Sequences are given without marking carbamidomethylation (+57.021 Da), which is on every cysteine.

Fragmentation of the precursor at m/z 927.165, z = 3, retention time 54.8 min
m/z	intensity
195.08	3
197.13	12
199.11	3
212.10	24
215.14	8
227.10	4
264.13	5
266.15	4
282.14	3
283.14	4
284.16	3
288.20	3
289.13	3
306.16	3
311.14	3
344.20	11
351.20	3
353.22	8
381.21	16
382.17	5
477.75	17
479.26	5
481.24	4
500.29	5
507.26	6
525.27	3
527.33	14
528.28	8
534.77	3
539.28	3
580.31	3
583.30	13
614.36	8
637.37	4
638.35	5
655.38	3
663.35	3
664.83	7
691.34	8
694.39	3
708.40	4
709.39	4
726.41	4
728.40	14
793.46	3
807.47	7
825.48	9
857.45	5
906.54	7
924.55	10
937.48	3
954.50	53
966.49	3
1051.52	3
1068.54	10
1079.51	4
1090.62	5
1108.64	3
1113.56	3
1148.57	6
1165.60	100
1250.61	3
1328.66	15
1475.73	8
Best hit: TLIGNGVAVVPSPVFYPNPENSPAALR
Confidence: near certain
Next best: nothing close
Elemental formula: C127H199N33O37
Calculated mass: 2778.4705 Da
Bonds covered: 16 of 26
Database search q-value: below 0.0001
Protein: Aminotransferase (VSAL_II0078, B6EQ64)
Position in protein: 331-357
Taxon: Aliivibrio salmonicida
Order not fixed by the main ion series: T1-L2, I3-V7, P11-S12, P13-V14, P23-A25, L26-R27
Matched peaks:
195.08	3	unassigned
197.13	12	b2-H2O
199.11	3	int PE-CO
212.10	24	int PN
215.14	8	b2
227.10	4	int PE
264.13	5	int PSP-H2O
266.15	4	int VPS-H2O
282.14	3	int PSP
283.14	4	int FY-CO
284.16	3	int VPS
288.20	3	y2
289.13	3	unassigned
306.16	3	unassigned
311.14	3	int FY
344.20	11	int PVF
351.20	3	unassigned
353.22	8	int PAAL
381.21	16	int VPSP
382.17	5	unassigned
477.75	17	y9++
479.26	5	unassigned
481.24	4	unassigned
500.29	5	unassigned
507.26	6	int PVFY
525.27	3	unassigned
527.33	14	y5
528.28	8	int PSPVF
534.77	3	y10++
539.28	3	b6-NH3
580.31	3	unassigned
583.30	13	y11++
614.36	8	y6
637.37	4	b7-H2O
638.35	5	b7-NH3
655.38	3	b7
663.35	3	unassigned
664.83	7	y12++
691.34	8	unassigned
694.39	3	unassigned
708.40	4	b8-H2O
709.39	4	b8-NH3
726.41	4	b8
728.40	14	y7
793.46	3	unassigned
807.47	7	b9-H2O
825.48	9	b9
857.45	5	y8
906.54	7	b10-H2O
924.55	10	b10
937.48	3	y9-NH3
954.50	53	y9
966.49	3	unassigned
1051.52	3	y10-NH3
1068.54	10	y10
1079.51	4	unassigned
1090.62	5	b12-H2O
1108.64	3	b12
1113.56	3	unassigned
1148.57	6	y11-NH3
1165.60	100	y11
1250.61	3	unassigned
1328.66	15	y12
1475.73	8	y13
Probably co-isolated: WFNEDKGFGFITQENGGPDVFAHFSAIQSEGFK/4 at m/z 927.44, with y3 351.20, y9 966.49, y10 1113.56, y11 1250.61

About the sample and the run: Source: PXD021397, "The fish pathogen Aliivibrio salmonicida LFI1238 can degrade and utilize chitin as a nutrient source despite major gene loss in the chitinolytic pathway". Taxon: Aliivibrio salmonicida LFI1238. Enzymatic digestion was performed using trypsin. The mass spectrometer used was Q Exactive, with HCD as the fragmentation method.